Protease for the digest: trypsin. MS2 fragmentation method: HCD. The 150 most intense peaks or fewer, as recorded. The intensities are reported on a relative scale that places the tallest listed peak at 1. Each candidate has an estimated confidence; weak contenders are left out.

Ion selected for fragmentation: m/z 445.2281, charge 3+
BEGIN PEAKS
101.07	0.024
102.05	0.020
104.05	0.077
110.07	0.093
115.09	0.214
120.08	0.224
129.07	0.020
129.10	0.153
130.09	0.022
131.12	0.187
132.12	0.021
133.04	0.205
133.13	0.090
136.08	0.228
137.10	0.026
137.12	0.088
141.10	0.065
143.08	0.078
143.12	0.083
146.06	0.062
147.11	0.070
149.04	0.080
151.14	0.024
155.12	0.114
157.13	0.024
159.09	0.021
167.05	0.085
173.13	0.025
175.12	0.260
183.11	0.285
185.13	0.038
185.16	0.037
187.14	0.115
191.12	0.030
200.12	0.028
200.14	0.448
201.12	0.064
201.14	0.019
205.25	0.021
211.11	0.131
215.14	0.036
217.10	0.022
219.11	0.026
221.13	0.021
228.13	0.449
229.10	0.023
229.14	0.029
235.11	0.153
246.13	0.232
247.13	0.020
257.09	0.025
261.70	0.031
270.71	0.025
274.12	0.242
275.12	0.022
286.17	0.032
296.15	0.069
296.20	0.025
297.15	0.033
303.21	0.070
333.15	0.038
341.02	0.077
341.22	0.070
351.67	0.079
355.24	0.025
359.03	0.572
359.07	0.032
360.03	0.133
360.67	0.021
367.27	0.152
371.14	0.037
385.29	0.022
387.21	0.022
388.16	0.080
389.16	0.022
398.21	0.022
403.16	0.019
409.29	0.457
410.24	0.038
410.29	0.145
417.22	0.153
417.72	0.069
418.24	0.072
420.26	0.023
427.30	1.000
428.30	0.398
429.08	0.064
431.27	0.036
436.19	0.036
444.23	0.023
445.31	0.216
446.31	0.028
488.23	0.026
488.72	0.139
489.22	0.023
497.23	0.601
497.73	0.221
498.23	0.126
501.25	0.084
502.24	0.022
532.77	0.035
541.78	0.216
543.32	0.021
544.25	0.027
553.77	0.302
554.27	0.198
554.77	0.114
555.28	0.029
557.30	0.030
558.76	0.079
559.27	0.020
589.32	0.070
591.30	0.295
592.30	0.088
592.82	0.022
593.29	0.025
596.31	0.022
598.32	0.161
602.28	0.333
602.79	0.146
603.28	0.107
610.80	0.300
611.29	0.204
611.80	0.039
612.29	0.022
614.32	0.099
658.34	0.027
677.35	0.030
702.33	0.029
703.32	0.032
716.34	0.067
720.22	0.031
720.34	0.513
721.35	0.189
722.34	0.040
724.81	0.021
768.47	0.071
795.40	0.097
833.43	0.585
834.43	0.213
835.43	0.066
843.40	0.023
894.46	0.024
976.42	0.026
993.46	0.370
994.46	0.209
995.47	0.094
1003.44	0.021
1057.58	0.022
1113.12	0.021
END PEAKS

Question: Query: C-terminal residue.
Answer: That is arginine (R).

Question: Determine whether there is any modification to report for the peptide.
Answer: Yes. Modification(s): carbamidomethylation on C4 and carbamidomethylation on C7.

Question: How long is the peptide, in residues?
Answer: Number of residues: 10.

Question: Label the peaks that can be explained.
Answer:
497.23 y7++
833.43 y6
720.34 y5
228.13 b2
200.14 a2
993.46 y7
602.28 y9-NH3++
553.77 y8++
610.80 y9++
591.30 y4
175.12 y1
274.12 internal-LC(cam)
246.13 internal-LC(cam)-CO
497.73 y7++ isotope
834.43 y6 isotope
994.46 y7 isotope
133.04 imm C(cam)
611.29 y9++ isotope
554.27 y8++ isotope
721.35 y5 isotope
417.22 y6++
602.79 y9-NH3++ isotope
488.72 y7-NH3++
211.11 b2-NH3
498.23 y7++ 2nd isotope
554.77 y8++ 2nd isotope
995.47 y7 2nd isotope
592.30 y4 isotope
501.25 b4
388.16 internal-NLC(cam)
351.67 y5-H2O++
303.21 y2
341.22 b3
417.72 y6++ isotope
296.15 y4++
611.80 y9++ 2nd isotope
431.27 y3
703.32 y5-NH3
702.33 y5-H2O
229.14 b2 isotope
488.23 y7-H2O++
101.07 imm Q
489.22 y7-NH3++ isotope
387.21 internal-LC(cam)L
275.12 internal-LC(cam) isotope
596.31 b5-H2O
360.67 y5++
102.05 imm E
247.13 internal-LC(cam)-CO isotope
201.14 a2 isotope
403.16 internal-C(cam)LE

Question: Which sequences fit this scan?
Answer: INLC(cam)LEC(cam)QKR
ID confidence: 99%

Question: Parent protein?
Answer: Zinc finger FYVE domain-containing protein 1 (ZFYVE1, Q9HBF4), residues 97 to 106.